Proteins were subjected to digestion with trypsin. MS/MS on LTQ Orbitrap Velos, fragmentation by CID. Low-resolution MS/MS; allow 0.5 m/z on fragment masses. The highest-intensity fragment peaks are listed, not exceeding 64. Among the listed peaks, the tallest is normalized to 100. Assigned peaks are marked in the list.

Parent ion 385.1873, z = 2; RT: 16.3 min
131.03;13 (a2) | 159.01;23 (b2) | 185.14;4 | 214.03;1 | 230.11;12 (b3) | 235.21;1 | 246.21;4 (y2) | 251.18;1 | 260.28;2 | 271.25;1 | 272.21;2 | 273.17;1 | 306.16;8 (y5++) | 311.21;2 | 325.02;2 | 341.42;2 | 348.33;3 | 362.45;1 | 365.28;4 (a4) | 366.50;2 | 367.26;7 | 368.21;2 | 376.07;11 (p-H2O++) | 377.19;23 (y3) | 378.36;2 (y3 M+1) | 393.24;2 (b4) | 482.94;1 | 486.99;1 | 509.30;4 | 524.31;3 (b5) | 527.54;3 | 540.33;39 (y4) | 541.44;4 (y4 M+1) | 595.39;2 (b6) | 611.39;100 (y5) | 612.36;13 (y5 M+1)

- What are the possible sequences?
  SAAYMAR (confidence 0.99)

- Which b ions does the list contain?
  b2, b3, b4, b5 and b6.

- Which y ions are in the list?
  y2, y3, y4 and y5.

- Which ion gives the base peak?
  Identity of m/z 611.39: y5 - the last 5 residues (AYMAR), charge 1+.